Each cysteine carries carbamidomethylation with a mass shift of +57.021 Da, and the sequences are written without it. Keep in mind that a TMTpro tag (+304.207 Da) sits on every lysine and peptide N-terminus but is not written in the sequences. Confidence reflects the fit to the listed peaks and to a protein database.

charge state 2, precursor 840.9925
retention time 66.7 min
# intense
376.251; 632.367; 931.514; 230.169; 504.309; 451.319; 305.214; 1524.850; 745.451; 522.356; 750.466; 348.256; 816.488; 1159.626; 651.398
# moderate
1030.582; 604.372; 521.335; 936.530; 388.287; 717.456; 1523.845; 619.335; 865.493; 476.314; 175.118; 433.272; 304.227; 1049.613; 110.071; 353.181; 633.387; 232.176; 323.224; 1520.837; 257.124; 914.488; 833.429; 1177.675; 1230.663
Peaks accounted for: 451.319 -> y1; 522.356 -> y2; 651.398 -> y3; 750.466 -> y4; 865.493 -> y5; 936.530 -> y6; 1049.613 -> y7; 1177.675 -> y8; 376.251 -> b1; 504.309 -> b2; 632.367 -> b3; 745.451 -> b4; 816.488 -> b5; 931.514 -> b6; 1030.582 -> b7; 1159.626 -> b8; 1230.663 -> b9; 633.387 -> y3-H2O; 914.488 -> b6-NH3; 348.256 -> a1; 476.314 -> a2; 604.372 -> a3; 717.456 -> a4; 257.124 -> internal QQ; 305.214 -> tag ion
Assignment: AQQLADVEAK
Confidence: 0.99
PTMs: only the fixed ones
Elemental formula: C61[13C]14H127N15[15N]4O23
Monoisotopic mass: 1679.9703 Da
Mass error: +0.1 ppm
Intensity explained: 74%
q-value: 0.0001
Protein: Major vault protein (Mvp, Q9EQK5)
Protein positions: 784-793
Neutral mass: 1679.970 Da

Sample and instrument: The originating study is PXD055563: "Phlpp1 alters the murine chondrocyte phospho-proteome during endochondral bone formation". Sample origin: Mus musculus. The sample: material: chondrocytes; extract: total protein (unenriched); fraction: 11. The proteins underwent trypsin digestion. The instrument was Orbitrap Fusion Lumos.